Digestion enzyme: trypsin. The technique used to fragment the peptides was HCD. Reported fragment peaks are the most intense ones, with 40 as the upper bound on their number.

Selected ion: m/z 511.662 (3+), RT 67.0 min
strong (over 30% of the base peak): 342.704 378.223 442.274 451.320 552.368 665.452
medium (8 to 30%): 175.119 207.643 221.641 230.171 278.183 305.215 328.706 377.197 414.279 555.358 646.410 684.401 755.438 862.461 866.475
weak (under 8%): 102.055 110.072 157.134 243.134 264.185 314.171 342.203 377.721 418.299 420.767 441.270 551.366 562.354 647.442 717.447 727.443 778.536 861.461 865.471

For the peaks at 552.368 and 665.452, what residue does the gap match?
A gap of 113.084 fits leucine or isoleucine (L/I), residue mass 113.084.

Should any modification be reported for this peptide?
Yes. The peptide carries the following: a TMTpro tag on the N-terminus and a TMTpro tag on K8.

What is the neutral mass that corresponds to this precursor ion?
1531.964 Da = 3 × (m/z − 1.00728).

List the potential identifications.
[TMTpro]-HLEAILTK[TMTpro] - almost certain, 99%

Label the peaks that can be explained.
immonium E (102.055) | immonium H (110.072) | b1++ (221.641) | int. LE (243.134) | b2++ (278.183) | intact tag (305.215) | int. LEA (314.171) | b3++ (342.704) | b4++ (378.223) | a1 (414.279) | b1 (442.274) | y1 (451.320) | y2 (552.368) | b2 (555.358) | y3-H2O (647.442) | y3 (665.452) | b3 (684.401) | a4 (727.443) | b4 (755.438) | y4 (778.536)

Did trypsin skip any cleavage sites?
The peptide contains none.

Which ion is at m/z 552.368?
The annotation at m/z 552.368 is y2, which stands for the last 2 residues (TK), charge 1+.

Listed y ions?
y1, y2, y3 and y4.